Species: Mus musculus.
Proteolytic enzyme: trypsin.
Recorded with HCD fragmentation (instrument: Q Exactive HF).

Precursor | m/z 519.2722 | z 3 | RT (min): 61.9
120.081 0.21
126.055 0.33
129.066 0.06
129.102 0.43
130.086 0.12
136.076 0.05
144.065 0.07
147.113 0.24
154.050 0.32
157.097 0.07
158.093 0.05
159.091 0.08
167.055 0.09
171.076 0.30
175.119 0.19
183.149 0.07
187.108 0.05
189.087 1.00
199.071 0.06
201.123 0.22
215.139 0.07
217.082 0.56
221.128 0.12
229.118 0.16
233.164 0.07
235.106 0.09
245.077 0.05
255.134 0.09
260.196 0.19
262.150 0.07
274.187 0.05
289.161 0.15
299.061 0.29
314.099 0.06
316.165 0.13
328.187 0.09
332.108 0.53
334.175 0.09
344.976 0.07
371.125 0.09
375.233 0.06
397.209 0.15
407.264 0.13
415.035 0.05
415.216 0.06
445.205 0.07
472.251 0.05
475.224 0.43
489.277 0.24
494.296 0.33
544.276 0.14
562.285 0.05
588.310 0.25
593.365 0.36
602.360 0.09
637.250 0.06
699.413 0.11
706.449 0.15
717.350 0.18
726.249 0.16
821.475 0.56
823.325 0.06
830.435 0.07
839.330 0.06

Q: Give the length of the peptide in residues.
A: Number of residues: 15.

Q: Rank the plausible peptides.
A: LDGAQGLALEIGENR
Est. probability: 0.99

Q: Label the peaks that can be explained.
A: 158.093: y1-NH3 | 175.119: y1 | 201.123: a2 | 229.118: b2 | 289.161: y2 | 475.224: y4 | 588.310: y5 | 717.350: y6 | 830.435: y7

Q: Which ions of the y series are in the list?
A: y1, y2, y4, y5, y6 and y7.

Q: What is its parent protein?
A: PIH1 domain-containing protein 1 (Pih1d1, Q9CQJ2), residues 229 to 243.